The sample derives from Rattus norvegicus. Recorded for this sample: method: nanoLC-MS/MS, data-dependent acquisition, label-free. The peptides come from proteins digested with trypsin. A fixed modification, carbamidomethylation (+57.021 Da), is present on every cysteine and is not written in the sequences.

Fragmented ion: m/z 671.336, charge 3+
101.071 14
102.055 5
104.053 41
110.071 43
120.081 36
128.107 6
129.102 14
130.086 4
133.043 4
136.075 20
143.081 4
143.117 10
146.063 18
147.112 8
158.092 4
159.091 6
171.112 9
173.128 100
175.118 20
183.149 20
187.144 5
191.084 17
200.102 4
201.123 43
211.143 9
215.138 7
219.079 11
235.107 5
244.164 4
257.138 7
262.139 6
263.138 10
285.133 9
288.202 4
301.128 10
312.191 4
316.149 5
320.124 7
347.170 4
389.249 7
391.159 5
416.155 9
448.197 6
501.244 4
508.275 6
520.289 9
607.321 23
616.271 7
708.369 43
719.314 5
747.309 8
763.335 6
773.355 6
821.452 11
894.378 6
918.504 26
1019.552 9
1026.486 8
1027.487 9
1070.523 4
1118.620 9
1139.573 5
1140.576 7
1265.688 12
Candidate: MSLDYHFVTPLTSMTIR (high)
Elemental formula: C90H142N22O26S2; Intensity explained: 75%; Cleavages seen: 12 of 16; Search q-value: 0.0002; From protein: Inter-alpha-trypsin inhibitor heavy chain H1 (Itih1, B2RYM3); Protein positions: 590-606; Taxon: Rattus norvegicus
Marked peaks:
101.071 14 n/a
102.055 5 n/a
104.053 41 immonium M
110.071 43 immonium H
120.081 36 immonium F
128.107 6 n/a
129.102 14 n/a
130.086 4 n/a
133.043 4 n/a
136.075 20 immonium Y
143.081 4 n/a
143.117 10 n/a
146.063 18 n/a
147.112 8 n/a
158.092 4 y1-NH3
159.091 6 n/a
171.112 9 n/a
173.128 100 int SL-CO
175.118 20 y1
183.149 20 int PL-CO
187.144 5 int LT-CO
191.084 17 a2
200.102 4 n/a
201.123 43 int SL
211.143 9 int PL
215.138 7 int LT
219.079 11 b2
235.107 5 n/a
244.164 4 n/a
257.138 7 int HF-CO
262.139 6 n/a
263.138 10 n/a
285.133 9 int HF
288.202 4 y2
301.128 10 int YH
312.191 4 int TPL
316.149 5 int SLD
320.124 7 int TSM
347.170 4 n/a
389.249 7 y3
391.159 5 n/a
416.155 9 int DYH
448.197 6 int YHF
501.244 4 n/a
508.275 6 n/a
520.289 9 y4
607.321 23 y5
616.271 7 n/a
708.369 43 y6
719.314 5 a6
747.309 8 b6
763.335 6 n/a
773.355 6 n/a
821.452 11 y7
894.378 6 b7
918.504 26 y8
1019.552 9 y9
1026.486 8 n/a
1027.487 9 n/a
1070.523 4 n/a
1118.620 9 y10
1139.573 5 n/a
1140.576 7 n/a
1265.688 12 y11